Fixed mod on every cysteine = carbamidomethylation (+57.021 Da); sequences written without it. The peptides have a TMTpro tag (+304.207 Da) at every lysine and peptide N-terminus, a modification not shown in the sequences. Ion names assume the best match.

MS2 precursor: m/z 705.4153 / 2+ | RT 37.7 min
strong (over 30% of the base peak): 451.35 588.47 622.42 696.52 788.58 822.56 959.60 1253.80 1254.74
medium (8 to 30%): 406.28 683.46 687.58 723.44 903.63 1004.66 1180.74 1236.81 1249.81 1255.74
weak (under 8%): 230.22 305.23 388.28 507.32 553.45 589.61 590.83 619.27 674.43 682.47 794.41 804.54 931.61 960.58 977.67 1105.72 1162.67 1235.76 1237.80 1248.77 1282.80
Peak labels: y1 451.35 | y2 588.47 | y3 687.58 | y4 788.58 | y5 903.63 | y6 1004.66 | b1 406.28 | b2 507.32 | b3 622.42 | b4 723.44 | b5 822.56 | b6 959.60 | b5-H2O 804.54 | a6 931.61 | precursor-H2O++ 696.52 | y2 isotope 589.61 | b6 isotope 960.58
Possible identities:
* TTDTVHK: 99%
Modifications: only the fixed ones
Chemical formula: C49[13C]14H106N12[15N]4O19
Theoretical neutral mass: 1408.8171 Da
Precursor error: -0.8 ppm
Cleavages seen: 6 of 6
From protein: Arginine biosynthesis bifunctional protein ArgJ (argJ, A0A5P2B233)
Taxon: Streptomyces venezuelae

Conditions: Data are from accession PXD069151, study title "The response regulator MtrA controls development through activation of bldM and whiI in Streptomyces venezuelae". Taxonomy: Streptomyces venezuelae. The sample: strain: NRRL B-65442; material: mycelium from agar colonies; time: 5 days; mixed channels: wild type and mtrA deletion, each on MYM agar and R2YE agar; genome: NZ_CP018074.1. Enzyme: trypsin. Instrument: Orbitrap Eclipse, CID. Fragment m/z values are accurate only to about 0.5.